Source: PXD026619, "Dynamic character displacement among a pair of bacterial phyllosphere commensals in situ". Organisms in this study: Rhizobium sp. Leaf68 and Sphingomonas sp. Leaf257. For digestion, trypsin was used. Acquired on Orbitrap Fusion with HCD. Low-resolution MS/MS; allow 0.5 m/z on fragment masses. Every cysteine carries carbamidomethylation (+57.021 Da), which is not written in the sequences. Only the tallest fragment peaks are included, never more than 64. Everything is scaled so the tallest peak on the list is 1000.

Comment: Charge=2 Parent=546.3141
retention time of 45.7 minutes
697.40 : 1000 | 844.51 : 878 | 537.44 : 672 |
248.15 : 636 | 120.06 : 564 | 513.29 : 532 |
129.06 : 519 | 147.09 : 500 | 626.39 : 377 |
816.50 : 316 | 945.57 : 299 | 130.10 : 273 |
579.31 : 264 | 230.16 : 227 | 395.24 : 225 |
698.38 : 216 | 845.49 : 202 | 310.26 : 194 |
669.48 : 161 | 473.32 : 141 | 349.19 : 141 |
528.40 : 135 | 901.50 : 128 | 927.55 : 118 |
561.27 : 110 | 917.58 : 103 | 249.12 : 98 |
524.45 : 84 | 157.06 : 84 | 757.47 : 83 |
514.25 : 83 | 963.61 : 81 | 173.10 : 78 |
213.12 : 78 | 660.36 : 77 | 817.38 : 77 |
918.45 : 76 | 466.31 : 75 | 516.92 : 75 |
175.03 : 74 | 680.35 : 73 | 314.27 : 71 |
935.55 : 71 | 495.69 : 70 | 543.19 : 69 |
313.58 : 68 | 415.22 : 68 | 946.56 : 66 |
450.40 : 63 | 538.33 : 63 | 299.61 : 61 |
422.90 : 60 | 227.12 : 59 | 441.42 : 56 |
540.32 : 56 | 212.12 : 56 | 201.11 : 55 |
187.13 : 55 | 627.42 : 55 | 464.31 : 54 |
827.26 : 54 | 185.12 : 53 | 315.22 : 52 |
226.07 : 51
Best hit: RQLDLAFTK (prob. 0.99)
Chemical formula: C49H82N14O14
Mass error: +0.1 ppm
Matched intensity: 71%
Neutral mass: 1090.614 Da
Order not fixed by the main ion series: Q2-D4
Peaks accounted for: 120.06 (immonium F), 129.06 (a1), 147.09 (y1), 230.16 (y2-18), 248.15 (y2), 349.19 (b6^2), 395.24 (y3), 466.31 (y4), 473.32 (b8^2), 513.29 (b4), 514.25 (b4+i), 537.44 (precursor-18^2), 561.27 (y5-18), 579.31 (y5), 626.39 (b5), 627.42 (b5+i), 680.35 (b6-17), 697.40 (b6), 698.38 (b6+i), 844.51 (b7), 845.49 (b7+i), 917.58 (y8-18 or a8), 927.55 (b8-18), 935.55 (y8), 945.57 (b8), 946.56 (b8+i)